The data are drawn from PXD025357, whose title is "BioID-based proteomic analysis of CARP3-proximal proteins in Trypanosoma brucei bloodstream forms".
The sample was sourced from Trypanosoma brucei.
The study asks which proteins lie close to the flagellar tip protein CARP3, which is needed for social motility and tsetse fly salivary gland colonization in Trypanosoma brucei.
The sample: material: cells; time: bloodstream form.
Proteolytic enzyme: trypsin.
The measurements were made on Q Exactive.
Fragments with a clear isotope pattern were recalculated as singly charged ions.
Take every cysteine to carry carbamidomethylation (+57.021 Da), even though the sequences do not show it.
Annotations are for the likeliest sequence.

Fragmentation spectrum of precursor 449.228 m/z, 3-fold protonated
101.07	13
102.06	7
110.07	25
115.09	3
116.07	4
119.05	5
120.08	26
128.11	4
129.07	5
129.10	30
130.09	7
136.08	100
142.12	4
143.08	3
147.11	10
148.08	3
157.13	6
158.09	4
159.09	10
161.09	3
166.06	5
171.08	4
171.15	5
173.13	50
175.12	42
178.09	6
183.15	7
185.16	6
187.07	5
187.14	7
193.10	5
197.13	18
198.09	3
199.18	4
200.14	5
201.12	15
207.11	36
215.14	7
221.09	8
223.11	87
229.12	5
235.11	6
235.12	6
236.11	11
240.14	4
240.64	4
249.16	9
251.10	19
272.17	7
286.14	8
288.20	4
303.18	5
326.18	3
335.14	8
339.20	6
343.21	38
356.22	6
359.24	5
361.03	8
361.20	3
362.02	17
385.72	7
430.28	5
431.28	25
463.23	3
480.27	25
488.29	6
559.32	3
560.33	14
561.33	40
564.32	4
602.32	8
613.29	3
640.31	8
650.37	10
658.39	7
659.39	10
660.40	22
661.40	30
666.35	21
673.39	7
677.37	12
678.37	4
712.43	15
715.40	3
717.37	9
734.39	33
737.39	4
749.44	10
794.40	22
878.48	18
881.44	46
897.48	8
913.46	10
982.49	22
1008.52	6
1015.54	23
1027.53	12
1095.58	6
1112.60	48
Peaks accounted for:
  175.12 y1 +R
  343.21 y3 +PA
  480.27 y4 +H
  240.64 y4++
  666.35 y5 +W
  737.39 y6 +A
  794.40 y7 +G
  881.44 y8 +S
  982.49 y9 +T
  1095.58 y10 +L
  251.10 b2 +SY
  158.09 y1-NH3
  326.18 y3-NH3
  223.11 a2
  110.07 imm(H)
  136.08 imm(Y)
  159.09 imm(W)
Shortlist: {"SYLTSGAWHPAR": 0.99}
Mods: none
Elemental formula: C61H88N18O17
Theoretical neutral mass: 1344.6575 Da
Backbone bonds with an ion: 9 of 11
Measured neutral mass: 1344.662 Da